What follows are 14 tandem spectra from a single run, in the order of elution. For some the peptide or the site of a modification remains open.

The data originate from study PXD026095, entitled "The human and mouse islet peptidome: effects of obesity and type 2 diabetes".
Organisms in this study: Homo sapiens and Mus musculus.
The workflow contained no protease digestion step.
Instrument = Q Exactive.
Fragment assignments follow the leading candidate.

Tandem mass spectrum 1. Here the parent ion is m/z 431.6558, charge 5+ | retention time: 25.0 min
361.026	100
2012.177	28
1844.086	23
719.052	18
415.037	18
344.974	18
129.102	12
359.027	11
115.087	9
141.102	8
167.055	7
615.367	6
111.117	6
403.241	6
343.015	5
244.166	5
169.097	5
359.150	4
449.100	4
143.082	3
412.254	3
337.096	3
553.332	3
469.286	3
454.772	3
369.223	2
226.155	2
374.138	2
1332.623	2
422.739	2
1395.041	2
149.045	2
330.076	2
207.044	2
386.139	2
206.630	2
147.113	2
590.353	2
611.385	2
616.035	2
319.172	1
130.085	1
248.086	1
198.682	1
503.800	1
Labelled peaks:
147.11 y1
244.17 y2
412.25 y4
206.63 y4++
611.39 y6
1844.09 y18
615.37 y18+++
2012.18 y20
403.24 y20^5
143.08 b2
129.10 y1-H2O
130.09 y1-NH3
226.16 y2-H2O
115.09 a2
Call: AAPAPKAQKGQKAPAQKAPAPK
Confidence: 90%
Theoretical neutral mass: 2153.2433 Da; Organism: Homo sapiens

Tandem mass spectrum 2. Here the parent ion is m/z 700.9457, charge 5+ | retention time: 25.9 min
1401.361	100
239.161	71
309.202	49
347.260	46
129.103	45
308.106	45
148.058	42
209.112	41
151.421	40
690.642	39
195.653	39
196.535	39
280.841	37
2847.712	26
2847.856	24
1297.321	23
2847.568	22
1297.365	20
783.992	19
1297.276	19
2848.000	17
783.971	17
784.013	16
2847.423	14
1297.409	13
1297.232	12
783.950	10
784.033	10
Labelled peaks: none made
Call: no peptide assigned

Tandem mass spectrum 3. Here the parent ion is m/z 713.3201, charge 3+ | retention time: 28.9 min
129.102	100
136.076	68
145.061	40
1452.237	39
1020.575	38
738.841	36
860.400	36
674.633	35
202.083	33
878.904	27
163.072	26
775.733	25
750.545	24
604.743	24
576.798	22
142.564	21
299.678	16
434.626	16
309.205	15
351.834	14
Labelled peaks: none made
Call: unknown

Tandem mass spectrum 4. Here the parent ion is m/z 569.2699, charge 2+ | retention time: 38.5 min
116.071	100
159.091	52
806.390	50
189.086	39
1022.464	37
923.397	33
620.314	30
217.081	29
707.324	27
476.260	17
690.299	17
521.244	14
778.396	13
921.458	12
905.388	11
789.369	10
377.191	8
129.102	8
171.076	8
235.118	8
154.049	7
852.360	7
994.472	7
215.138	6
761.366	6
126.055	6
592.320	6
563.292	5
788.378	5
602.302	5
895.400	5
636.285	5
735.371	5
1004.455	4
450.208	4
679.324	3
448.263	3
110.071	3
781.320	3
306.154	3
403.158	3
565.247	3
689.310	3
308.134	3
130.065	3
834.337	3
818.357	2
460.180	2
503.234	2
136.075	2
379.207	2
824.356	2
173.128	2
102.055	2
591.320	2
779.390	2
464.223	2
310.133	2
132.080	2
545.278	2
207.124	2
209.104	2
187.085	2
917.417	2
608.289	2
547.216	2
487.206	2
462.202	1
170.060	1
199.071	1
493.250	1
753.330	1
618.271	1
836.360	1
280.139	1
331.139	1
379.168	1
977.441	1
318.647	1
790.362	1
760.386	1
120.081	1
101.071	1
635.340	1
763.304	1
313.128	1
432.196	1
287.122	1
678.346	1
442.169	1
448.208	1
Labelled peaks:
116.07 y1
215.14 y2
591.32 y6
678.35 y7
735.37 y8
921.46 y9
217.08 b2
403.16 b3
460.18 b4
547.22 b5
781.32 b7
852.36 b8
923.40 b9
462.20 b9++
1022.46 b10
199.07 b2-H2O
442.17 b4-H2O
763.30 b7-H2O
834.34 b8-H2O
905.39 b9-H2O
1004.46 b10-H2O
189.09 a2
753.33 a7
895.40 a9
994.47 a10
207.12 internal PH-CO
209.10 internal HA
235.12 internal PH
280.14 internal HAA
306.15 internal PHA
313.13 internal WGS-H2O
331.14 internal WGS
377.19 internal PHAA
379.17 internal GSPH
379.21 internal HAAV
476.26 internal PHAAV
102.06 imm. E
110.07 imm. H
159.09 imm. W
Call: SEWGSPHAAVP
Confidence: 98%
Theoretical neutral mass: 1136.5251 Da; Organism: Homo sapiens

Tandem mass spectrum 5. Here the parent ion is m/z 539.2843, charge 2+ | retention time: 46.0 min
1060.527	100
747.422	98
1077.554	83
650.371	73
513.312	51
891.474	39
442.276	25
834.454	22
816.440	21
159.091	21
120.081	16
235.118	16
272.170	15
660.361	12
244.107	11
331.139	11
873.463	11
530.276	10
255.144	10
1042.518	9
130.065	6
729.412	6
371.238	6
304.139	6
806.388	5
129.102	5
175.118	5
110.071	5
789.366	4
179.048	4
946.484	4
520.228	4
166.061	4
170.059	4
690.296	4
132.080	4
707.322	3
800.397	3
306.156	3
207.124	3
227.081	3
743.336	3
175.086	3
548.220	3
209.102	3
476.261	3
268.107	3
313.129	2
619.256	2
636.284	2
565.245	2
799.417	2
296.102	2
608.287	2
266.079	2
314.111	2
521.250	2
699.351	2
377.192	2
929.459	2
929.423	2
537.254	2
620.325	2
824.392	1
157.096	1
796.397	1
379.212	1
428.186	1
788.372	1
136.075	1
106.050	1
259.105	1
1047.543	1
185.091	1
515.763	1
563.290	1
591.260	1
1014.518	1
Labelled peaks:
175.12 y1
272.17 y2
371.24 y3
442.28 y4
513.31 y5
650.37 y6
747.42 y7
834.45 y8
891.47 y9
244.11 b2
331.14 b3
428.19 b4
565.25 b5
636.28 b6
707.32 b7
806.39 b8
255.14 y2-NH3
816.44 y8-H2O
873.46 y9-H2O
313.13 b3-H2O
788.37 b8-H2O
537.25 a5
608.29 a6
530.28 parent-H2O++
1077.55 parent
157.10 internal SP-CO
185.09 internal SP
207.12 internal PH-CO
209.10 internal HA
235.12 internal PH
306.16 internal PHA
377.19 internal PHAA
476.26 internal PHAAV
110.07 imm. H
159.09 imm. W
Call: WGSPHAAVPR
Confidence: 99%
Theoretical neutral mass: 1076.5516 Da; Organism: Homo sapiens

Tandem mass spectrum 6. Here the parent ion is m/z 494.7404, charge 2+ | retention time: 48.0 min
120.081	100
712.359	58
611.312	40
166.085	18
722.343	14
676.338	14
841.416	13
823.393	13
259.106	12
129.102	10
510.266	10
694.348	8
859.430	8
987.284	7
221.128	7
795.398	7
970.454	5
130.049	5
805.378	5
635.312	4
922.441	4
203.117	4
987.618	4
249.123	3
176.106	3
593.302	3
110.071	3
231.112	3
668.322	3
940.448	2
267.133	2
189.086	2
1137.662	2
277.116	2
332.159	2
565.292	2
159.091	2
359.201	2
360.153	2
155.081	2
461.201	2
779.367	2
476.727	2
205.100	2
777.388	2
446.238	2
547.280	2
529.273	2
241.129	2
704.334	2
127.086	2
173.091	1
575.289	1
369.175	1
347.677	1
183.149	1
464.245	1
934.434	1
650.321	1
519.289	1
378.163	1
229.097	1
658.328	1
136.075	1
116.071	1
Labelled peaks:
166.09 y1
267.13 y2
510.27 y4
611.31 y5
712.36 y6
859.43 y7
130.05 b1
277.12 b2
378.16 b3
635.31 b5
722.34 b6
823.39 b7
593.30 y5-H2O
694.35 y6-H2O
347.68 y6-H2O++
841.42 y7-H2O
259.11 b2-H2O
360.15 b3-H2O
461.20 b4-H2O
704.33 b6-H2O
805.38 b7-H2O
249.12 a2
795.40 a7
189.09 internal ST
359.20 internal TTR
120.08 imm. F
Call: [Acetyl]-SFTTRSTF
Confidence: 98%
Theoretical neutral mass: 987.4662 Da; Organism: Homo sapiens

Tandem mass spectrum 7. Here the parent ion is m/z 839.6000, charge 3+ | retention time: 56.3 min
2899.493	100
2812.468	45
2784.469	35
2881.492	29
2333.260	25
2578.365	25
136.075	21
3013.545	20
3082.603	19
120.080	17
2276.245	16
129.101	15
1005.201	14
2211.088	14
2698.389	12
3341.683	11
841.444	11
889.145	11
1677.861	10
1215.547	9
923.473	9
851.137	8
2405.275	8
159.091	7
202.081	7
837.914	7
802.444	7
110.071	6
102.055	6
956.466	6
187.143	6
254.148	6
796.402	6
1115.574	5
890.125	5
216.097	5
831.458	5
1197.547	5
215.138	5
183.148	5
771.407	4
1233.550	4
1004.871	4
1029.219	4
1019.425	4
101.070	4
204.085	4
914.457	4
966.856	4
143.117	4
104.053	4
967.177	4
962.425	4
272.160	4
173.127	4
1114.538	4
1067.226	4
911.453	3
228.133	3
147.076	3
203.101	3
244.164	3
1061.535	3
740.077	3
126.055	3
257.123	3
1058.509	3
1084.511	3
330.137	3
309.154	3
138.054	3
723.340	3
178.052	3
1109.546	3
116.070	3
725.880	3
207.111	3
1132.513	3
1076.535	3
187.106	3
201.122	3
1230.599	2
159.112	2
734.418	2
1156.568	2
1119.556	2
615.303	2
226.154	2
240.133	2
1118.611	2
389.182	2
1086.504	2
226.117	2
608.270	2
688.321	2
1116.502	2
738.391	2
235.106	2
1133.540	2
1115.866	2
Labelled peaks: none made
Call: none found

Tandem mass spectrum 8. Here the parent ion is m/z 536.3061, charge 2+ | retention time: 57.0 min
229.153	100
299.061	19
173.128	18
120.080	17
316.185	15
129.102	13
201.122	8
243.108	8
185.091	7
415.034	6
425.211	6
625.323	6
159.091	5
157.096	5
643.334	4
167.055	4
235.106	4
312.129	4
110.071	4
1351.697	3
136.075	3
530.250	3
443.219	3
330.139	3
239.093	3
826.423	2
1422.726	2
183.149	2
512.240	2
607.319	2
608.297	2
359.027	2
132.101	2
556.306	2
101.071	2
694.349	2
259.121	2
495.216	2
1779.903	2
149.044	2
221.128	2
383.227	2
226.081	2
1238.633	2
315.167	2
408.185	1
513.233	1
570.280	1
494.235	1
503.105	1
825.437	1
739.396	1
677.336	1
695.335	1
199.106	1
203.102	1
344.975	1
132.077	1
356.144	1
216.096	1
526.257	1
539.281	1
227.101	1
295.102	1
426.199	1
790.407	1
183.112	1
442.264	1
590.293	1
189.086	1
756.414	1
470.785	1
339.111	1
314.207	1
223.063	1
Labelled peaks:
132.10 y1
229.15 y2
316.19 y3
201.12 b2
315.17 b3
443.22 b4
530.25 b5
643.33 b6
756.41 b7
183.11 b2-H2O
425.21 b4-H2O
426.20 b4-NH3
512.24 b5-H2O
513.23 b5-NH3
625.32 b6-H2O
739.40 b7-NH3
825.44 b8-H2O
826.42 b8-NH3
173.13 a2
157.10 internal SP-CO
185.09 internal SP
216.10 internal QS
243.11 internal NQ
312.13 internal NQS-H2O
314.21 internal SLL
330.14 internal NQS
442.26 internal QSLL
101.07 imm. Q
Call: TVNQSLLSPL
Confidence: 99%
Theoretical neutral mass: 1070.5972 Da

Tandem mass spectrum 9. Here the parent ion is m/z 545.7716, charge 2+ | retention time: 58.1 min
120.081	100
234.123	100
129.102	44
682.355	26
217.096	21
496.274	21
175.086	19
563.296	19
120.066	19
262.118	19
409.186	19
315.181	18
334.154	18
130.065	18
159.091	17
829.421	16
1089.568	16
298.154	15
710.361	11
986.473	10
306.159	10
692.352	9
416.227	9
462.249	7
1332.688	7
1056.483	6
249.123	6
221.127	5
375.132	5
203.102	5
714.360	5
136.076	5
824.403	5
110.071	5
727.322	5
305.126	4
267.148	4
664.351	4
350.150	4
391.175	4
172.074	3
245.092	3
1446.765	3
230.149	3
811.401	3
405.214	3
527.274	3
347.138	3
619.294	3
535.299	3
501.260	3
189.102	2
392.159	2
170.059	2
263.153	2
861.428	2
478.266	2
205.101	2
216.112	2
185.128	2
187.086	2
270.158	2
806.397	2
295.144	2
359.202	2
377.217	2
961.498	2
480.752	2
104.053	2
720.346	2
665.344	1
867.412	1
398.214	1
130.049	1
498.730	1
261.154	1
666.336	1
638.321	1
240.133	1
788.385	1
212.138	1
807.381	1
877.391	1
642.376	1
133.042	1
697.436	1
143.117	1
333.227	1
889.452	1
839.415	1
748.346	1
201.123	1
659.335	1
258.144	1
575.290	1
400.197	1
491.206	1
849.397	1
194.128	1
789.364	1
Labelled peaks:
120.07 y1
496.27 y4
682.36 y5
829.42 y6
262.12 b2
409.19 b3
824.40 b6
249.12 y2-H2O
478.27 y4-H2O
664.35 y5-H2O
811.40 y6-H2O
245.09 b2-NH3
391.18 b3-H2O
392.16 b3-NH3
806.40 b6-H2O
807.38 b6-NH3
234.12 a2
212.14 internal KT-H2O
230.15 internal KT
267.15 internal FF-CO
295.14 internal FF
306.16 internal FW-CO
315.18 internal WK
334.15 internal FW
377.22 internal KTF
398.21 internal WKT-H2O
416.23 internal WKT
462.25 internal FWK
563.30 internal FWKT
120.08 imm. F
159.09 imm. W
Call: NFFWKTFT
Confidence: 90%
Theoretical neutral mass: 1089.5284 Da

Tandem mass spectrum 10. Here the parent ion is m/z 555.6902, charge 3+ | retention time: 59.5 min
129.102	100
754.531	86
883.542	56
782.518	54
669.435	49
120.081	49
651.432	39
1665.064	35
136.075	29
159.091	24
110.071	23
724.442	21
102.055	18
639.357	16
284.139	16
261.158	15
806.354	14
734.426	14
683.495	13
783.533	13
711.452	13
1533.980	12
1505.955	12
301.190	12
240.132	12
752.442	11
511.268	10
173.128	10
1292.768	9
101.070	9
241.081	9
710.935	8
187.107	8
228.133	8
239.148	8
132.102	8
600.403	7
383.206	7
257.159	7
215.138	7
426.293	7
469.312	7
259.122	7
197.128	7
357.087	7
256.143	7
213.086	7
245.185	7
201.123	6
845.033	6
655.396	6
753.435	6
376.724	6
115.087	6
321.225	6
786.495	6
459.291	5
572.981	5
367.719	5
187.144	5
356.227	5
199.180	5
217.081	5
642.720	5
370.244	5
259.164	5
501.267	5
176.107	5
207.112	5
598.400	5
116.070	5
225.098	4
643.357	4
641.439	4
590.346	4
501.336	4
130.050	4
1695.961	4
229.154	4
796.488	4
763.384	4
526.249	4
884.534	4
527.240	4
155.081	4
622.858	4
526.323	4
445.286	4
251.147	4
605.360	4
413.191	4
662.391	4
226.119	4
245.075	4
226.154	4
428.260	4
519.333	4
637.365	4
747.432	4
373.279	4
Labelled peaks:
132.10 y1
245.19 y2
373.28 y3
187.14 y3++
501.34 y4
600.40 y5
786.50 y6
883.54 y7
428.26 b4
669.44 b6
782.52 b7
1292.77 b11
710.94 b12++
1533.98 b13
651.43 b6-H2O
641.44 a6
754.53 a7
1505.96 a13
356.23 internal VQK
370.24 internal QKI
383.21 internal PWV
469.31 internal VQKI
511.27 internal PWVQ
639.36 internal PWVQK
752.44 internal PWVQKI
101.07 imm. Q
159.09 imm. W
Call: ARVTKLIPWVQKIL
Confidence: 98%
Theoretical neutral mass: 1664.0501 Da; Organism: Homo sapiens

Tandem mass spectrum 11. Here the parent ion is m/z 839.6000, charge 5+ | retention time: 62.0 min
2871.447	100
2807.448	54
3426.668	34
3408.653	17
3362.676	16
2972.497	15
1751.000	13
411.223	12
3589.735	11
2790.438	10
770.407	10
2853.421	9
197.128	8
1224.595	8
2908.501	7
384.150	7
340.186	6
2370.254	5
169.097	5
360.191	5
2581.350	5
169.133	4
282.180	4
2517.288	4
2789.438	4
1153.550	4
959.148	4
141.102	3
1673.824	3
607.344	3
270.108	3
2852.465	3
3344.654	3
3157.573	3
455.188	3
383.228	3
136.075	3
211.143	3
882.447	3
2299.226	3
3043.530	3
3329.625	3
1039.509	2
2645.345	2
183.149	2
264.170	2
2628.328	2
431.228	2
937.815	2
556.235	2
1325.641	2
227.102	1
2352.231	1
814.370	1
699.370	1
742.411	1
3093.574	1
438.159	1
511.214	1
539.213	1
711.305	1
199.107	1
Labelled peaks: none made
Call: unknown

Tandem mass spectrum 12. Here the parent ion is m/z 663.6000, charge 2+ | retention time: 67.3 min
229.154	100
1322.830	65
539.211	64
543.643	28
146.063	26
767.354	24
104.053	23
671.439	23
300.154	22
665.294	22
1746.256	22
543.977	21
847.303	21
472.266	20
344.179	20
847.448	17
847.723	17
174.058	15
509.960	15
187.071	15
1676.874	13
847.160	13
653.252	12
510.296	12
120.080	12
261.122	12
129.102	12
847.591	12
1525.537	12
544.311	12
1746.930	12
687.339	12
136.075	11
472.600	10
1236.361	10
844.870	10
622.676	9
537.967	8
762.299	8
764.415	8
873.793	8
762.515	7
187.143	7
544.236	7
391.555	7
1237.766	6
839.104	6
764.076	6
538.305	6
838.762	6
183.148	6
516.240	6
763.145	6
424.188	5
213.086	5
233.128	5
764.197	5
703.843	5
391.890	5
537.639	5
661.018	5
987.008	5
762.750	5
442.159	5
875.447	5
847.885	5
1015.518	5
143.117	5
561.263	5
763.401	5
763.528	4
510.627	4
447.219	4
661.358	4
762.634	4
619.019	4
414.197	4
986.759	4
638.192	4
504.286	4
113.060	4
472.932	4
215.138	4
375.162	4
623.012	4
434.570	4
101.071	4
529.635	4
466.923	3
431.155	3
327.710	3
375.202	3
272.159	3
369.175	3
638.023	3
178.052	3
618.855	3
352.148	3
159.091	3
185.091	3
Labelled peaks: none made
Call: no confident match

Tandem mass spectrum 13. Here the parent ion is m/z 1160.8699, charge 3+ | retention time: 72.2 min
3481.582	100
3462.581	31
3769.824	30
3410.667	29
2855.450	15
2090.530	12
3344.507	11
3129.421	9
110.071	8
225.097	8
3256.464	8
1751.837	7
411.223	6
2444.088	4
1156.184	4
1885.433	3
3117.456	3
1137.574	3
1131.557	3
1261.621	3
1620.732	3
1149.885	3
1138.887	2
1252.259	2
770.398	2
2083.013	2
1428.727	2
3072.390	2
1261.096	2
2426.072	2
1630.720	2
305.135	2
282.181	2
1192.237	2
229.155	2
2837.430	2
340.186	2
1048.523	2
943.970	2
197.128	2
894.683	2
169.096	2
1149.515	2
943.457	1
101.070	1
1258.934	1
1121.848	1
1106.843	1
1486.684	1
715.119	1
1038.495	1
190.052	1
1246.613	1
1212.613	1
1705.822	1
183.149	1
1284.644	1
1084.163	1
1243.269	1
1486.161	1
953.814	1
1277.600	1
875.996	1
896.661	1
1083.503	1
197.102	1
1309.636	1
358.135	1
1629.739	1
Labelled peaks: none made
Call: no peptide assigned

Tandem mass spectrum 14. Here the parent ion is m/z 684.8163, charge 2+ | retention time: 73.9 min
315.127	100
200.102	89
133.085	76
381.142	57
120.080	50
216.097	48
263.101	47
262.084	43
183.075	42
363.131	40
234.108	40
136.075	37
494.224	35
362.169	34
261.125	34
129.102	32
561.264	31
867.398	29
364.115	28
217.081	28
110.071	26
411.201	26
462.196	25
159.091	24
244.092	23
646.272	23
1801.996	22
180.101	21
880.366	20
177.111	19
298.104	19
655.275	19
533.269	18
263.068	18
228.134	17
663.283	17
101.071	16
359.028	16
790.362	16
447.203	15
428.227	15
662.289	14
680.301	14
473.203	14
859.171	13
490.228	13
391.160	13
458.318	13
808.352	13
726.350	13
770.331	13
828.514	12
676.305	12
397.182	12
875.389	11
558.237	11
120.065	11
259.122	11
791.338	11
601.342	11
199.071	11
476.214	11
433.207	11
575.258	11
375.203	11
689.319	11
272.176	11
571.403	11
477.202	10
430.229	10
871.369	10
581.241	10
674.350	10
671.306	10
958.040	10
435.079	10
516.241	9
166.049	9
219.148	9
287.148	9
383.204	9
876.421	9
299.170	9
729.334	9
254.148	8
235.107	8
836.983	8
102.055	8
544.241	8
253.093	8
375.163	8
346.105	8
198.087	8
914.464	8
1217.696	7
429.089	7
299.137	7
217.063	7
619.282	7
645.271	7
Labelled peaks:
120.07 y1
234.11 y2
381.14 y3
494.22 y4
680.30 y5
808.35 y6
200.10 b2
315.13 b3
462.20 b4
561.26 b5
689.32 b6
875.39 b7
102.06 y1-H2O
216.10 y2-H2O
217.08 y2-NH3
363.13 y3-H2O
364.12 y3-NH3
430.23 y4-CH4SO
476.21 y4-H2O
477.20 y4-NH3
662.29 y5-H2O
663.28 y5-NH3
790.36 y6-H2O
791.34 y6-NH3
183.08 b2-NH3
298.10 b3-NH3
544.24 b5-NH3
671.31 b6-H2O
533.27 a5
676.31 parent-NH3++
228.13 internal VQ
235.11 internal DF-CO
244.09 internal QD
261.13 internal LM[Oxidation]
262.08 internal M[Oxidation]N
263.10 internal DF
362.17 internal DFV
375.20 internal FVQ
391.16 internal QDF
428.23 internal QWL
447.20 internal WLM[Oxidation]
490.23 internal QDFV
575.26 internal QWLM[Oxidation]
101.07 imm. Q
120.08 imm. F
159.09 imm. W
Call: AQDFVQWLM[Oxidation]NT
Confidence: 99%
Theoretical neutral mass: 1367.6180 Da